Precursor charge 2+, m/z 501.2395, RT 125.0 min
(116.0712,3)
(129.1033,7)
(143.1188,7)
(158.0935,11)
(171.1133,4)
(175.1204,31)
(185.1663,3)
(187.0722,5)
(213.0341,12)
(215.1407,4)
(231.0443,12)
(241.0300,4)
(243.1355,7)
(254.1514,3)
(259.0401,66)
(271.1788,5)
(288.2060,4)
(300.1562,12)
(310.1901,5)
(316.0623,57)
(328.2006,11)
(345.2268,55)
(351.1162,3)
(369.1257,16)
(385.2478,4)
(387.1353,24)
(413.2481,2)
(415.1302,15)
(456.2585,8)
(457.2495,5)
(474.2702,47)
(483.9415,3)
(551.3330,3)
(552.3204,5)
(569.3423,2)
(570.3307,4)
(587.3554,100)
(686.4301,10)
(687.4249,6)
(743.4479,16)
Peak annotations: 175.12 (y1), 288.21 (y2), 345.23 (y3), 474.27 (y4), 587.36 (y5), 686.43 (y6), 743.45 (y7), 259.04 (b2), 316.06 (b3), 415.13 (b4), 158.09 (y1-NH3), 271.18 (y2-NH3), 328.20 (y3-NH3), 456.26 (y4-H2O), 569.34 (y5-H2O), 570.33 (y5-NH3), 241.03 (b2-H2O), 231.04 (a2), 387.14 (a4), 143.12 (int GI-CO), 171.11 (int GI), 187.07 (int EG), 215.14 (int LE-CO), 243.14 (int LE), 300.16 (int LEG)
Sequence: C[Carboxymethyl]N[Ammonia-loss]GVLEGIR, 0.90
Share of listed intensity explained: 87%
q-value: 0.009
Order not fixed by the main ion series: C1-N2

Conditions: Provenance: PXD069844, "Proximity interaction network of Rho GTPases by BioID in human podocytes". Sample: Homo sapiens. Digestion: trypsin. The instrument was Orbitrap Fusion.